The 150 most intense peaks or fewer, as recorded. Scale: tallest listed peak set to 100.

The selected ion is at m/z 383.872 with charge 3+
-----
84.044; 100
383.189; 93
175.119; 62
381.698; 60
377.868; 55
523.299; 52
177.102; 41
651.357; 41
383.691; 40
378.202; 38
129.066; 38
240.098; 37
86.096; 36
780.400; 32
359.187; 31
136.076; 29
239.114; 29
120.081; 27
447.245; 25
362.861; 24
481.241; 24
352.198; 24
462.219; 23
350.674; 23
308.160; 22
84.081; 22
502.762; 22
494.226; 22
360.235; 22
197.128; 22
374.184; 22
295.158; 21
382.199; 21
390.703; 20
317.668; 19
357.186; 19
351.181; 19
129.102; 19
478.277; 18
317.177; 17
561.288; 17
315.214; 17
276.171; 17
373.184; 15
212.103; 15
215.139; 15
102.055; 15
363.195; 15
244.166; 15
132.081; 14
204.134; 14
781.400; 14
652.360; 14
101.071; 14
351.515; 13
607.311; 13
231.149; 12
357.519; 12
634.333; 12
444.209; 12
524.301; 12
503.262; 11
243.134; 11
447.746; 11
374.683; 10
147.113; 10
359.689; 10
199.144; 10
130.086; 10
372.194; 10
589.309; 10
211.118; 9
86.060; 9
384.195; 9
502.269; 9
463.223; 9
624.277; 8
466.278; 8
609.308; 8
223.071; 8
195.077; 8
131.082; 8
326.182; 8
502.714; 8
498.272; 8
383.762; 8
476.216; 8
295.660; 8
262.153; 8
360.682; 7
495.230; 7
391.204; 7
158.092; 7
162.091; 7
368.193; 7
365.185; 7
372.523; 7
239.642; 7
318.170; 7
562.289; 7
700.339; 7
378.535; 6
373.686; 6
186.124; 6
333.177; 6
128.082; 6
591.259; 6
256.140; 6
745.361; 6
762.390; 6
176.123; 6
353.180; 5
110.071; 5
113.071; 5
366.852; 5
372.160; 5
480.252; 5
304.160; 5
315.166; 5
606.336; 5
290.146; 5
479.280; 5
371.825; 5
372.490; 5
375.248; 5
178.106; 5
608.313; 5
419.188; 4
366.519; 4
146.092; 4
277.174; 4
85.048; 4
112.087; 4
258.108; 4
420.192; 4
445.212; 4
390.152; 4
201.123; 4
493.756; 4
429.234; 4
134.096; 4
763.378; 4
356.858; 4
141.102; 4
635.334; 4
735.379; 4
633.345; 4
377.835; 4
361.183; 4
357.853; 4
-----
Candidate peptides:
#1 QQIEQYK[Carbamidomethyl]R [90%]
Mods: carbamidomethylation on K7
Formula: C49H80N16O16
Share of listed intensity explained: 43%
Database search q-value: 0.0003
From protein: Chromosome condensation protein dpy-27 (dpy-27, P48996)
Location: 894-901
Protein's organism: Caenorhabditis elegans
Measured neutral mass: 1148.594 Da
Stretches of unproven order: none
Marked peaks: 175.119 -> y1 | 360.235 -> y2 | 523.299 -> y3 | 262.153 -> y3++ | 651.357 -> y4 | 326.182 -> y4++ | 780.400 -> y5 | 390.703 -> y5++ | 447.245 -> y6++ | 158.092 -> y1-NH3 | 633.345 -> y4-H2O | 634.333 -> y4-NH3 | 317.668 -> y4-NH3++ | 762.390 -> y5-H2O | 763.378 -> y5-NH3 | 381.698 -> y5-H2O++ | 502.269 -> y7-H2O++ | 502.762 -> y7-NH3++ | 239.114 -> b2-H2O | 240.098 -> b2-NH3 | 352.198 -> b3-H2O | 353.180 -> b3-NH3 | 481.241 -> b4-H2O | 101.071 -> a1 | 377.868 -> p-H2O+++ | 84.044 -> imm(E-H2O) | 86.096 -> imm(L/I) | 102.055 -> imm(E) | 112.087 -> imm(R-NH3) | 136.076 -> imm(Y) | 85.048 -> imm(E-H2O) isotope | 176.123 -> y1 isotope | 318.170 -> y4-NH3++ isotope | 378.202 -> p-H2O+++ isotope | 378.535 -> p-H2O+++ 2nd isotope | 382.199 -> y5-H2O++ isotope | 391.204 -> y5++ isotope | 447.746 -> y6++ isotope | 503.262 -> y7-NH3++ isotope | 524.301 -> y3 isotope | 635.334 -> y4-NH3 isotope | 652.360 -> y4 isotope | 781.400 -> y5 isotope

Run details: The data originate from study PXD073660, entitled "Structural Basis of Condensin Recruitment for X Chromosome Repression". Taxon: Caenorhabditis elegans. Proteins were proteolysed with trypsin. Recorded on Orbitrap Ascend.